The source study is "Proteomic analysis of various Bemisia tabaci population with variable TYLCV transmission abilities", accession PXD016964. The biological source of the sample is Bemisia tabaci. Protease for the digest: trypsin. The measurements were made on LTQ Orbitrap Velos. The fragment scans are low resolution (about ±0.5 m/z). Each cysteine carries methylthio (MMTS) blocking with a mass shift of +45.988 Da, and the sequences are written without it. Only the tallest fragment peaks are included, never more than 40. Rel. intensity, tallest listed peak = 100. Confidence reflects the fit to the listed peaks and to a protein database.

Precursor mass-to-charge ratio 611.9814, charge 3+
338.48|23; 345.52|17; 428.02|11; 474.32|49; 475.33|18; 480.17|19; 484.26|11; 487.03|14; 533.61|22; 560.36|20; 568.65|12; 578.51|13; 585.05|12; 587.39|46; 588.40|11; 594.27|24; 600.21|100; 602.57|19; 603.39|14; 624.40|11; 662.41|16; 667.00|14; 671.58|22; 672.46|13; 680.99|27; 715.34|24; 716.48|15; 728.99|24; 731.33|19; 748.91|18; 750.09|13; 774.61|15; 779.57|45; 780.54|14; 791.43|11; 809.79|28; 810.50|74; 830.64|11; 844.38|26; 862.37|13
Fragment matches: 474.32 y4, 587.39 y5, 715.34 y6, 844.38 y7, 662.41 b6, 791.43 b7, 862.37 b8, 560.36 b10^2, 624.40 b11^2, 680.99 b12^2, 830.64 b15^2, 487.03 y8^2 or b9-18^2, 475.33 y4 M+1, 588.40 y5 M+1
Proposed sequence: LKGAYEEAQEQLEAVR
Est. probability: 99%
PTMs: none; Formula: C79H128N22O28; Monoisotopic mass: 1832.9268 Da; Bond coverage: 8 of 15; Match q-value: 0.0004; Source protein: Myosin heavy chain, muscle (BEMITA_LOCUS1370, A0A9P0A0Z4); Protein positions: 1486-1501; Neutral mass: 1832.922 Da; Order not fixed by the main ion series: L1-E6, E13-V15